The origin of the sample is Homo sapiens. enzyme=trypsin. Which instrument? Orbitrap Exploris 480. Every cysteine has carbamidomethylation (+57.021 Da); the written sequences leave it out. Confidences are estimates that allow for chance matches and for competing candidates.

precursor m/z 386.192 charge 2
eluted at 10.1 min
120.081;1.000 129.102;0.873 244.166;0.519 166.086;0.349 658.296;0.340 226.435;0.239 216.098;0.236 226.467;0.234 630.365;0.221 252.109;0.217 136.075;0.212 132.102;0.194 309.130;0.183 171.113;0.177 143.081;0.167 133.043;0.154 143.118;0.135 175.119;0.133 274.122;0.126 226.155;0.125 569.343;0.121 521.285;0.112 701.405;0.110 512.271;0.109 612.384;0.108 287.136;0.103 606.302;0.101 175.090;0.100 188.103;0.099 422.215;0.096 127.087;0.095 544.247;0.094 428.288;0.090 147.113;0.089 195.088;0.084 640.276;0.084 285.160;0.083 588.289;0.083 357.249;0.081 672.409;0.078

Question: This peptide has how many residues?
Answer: Residue count: 8.

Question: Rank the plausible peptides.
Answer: LGGHGPSF
Conf.: confident, 98%

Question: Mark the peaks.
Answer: {"120.081": "F immonium", "143.118": "a2", "166.086": "y1", "171.113": "b2", "252.109": "GGH internal", "309.130": "GGHG internal", "422.215": "b5", "544.247": "y5", "588.289": "b7-H2O", "606.302": "b7", "640.276": "y7-H2O", "658.296": "y7"}

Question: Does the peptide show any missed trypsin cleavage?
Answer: Missed sites: 0.